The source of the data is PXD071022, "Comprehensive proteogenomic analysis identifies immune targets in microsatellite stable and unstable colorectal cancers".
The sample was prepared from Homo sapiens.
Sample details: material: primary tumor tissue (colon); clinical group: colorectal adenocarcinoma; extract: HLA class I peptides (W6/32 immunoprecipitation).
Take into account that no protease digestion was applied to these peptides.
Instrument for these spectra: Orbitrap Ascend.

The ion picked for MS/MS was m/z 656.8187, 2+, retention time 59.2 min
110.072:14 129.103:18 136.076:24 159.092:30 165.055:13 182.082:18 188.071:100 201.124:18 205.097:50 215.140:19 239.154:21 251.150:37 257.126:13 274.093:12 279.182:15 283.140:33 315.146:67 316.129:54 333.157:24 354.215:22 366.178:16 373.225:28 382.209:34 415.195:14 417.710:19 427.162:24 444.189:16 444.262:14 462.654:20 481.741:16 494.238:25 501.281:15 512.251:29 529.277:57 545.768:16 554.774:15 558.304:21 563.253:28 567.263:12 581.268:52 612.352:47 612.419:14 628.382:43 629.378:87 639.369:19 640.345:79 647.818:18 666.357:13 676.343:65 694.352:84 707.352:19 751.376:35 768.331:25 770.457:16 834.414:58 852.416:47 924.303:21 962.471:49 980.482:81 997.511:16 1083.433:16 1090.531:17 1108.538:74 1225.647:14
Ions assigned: 205.097: y1; 333.157: y2; 251.150: b2; 366.178: b3; 494.238: b4; 581.268: b5; 694.352: b6; 751.376: b7; 852.416: b8; 980.482: b9; 1108.538: b10; 554.774: b10++; 315.146: y2-H2O; 316.129: y2-NH3; 444.189: y3-NH3; 563.253: b5-H2O; 676.343: b6-H2O; 834.414: b8-H2O; 417.710: b8-H2O++; 962.471: b9-H2O; 481.741: b9-H2O++; 1090.531: b10-H2O; 545.768: b10-H2O++; 666.357: a6; 647.818: precursor-H2O++; 201.124: int. SI; 257.126: int. QQ; 415.195: int. GTQQ; 110.072: immonium H; 159.092: immonium W
Leading candidate: LHDQSIGTQQW [0.99]
Modified residues: none | Elemental formula: C57H85N17O19 | Mass error: +1.6 ppm | Intensity explained: 52% | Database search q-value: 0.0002 | Protein match: Tumor necrosis factor receptor superfamily member 10A (TNFRSF10A, O00220) | Position in protein: 113-123 | Observed mass: 1311.623 Da | Order not shown by the fragments: L1-H2